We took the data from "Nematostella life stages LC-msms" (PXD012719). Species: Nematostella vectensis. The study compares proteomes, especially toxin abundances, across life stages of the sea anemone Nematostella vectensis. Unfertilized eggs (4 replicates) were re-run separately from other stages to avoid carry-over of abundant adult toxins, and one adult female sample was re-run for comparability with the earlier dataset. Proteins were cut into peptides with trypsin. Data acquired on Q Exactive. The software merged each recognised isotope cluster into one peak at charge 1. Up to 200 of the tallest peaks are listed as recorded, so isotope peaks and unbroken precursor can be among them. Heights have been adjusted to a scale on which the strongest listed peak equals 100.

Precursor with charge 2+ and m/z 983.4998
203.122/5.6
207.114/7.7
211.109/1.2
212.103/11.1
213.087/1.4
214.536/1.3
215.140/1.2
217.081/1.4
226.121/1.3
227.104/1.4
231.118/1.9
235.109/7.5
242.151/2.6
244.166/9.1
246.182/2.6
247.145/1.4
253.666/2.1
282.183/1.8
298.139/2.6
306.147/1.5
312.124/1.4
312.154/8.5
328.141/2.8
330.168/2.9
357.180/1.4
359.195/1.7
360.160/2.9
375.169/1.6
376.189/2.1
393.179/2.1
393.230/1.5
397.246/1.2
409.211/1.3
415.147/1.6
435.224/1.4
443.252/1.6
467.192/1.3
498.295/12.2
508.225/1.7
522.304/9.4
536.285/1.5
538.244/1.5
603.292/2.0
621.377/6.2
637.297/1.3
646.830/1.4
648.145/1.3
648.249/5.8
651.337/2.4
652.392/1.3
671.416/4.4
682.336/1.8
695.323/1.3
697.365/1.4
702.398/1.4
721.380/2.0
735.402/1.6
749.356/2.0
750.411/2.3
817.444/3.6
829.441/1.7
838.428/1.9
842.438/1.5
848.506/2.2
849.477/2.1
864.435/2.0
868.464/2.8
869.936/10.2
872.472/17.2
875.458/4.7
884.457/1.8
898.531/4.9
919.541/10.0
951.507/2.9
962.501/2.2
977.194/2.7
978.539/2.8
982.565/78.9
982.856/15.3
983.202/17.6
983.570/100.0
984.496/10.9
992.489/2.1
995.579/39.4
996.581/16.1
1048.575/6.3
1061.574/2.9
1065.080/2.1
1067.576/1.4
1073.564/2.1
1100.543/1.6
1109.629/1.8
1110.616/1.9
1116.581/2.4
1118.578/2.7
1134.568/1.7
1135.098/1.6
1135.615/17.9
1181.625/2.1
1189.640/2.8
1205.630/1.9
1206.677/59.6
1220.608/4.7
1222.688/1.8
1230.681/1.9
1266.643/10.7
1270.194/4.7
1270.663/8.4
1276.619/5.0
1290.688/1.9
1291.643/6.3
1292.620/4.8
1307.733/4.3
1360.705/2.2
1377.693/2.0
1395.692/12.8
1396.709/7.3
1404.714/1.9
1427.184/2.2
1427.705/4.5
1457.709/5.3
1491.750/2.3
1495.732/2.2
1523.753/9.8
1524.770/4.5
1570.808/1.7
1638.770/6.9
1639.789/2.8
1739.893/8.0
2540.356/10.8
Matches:
1. ESLLQEMSEAQVVSFIR	0.99
Modifications: none; Elemental formula: C85H140N22O29S; Share of listed intensity explained: 14%; Cleavages seen: 11 of 16; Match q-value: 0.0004; Measured neutral mass: 1964.985 Da
Peak assignments:
ion	m/z
b2	217.081
b3-18	312.154
b3	330.168
b4	443.252
y4	522.304
y5	621.377
b6-18	682.336
y7	848.506
y15^2	875.458
y8	919.541
y9	1048.575
y10-17	1118.578
y10	1135.615
y11	1266.643
y12-18	1377.693
y12	1395.692
y13	1523.753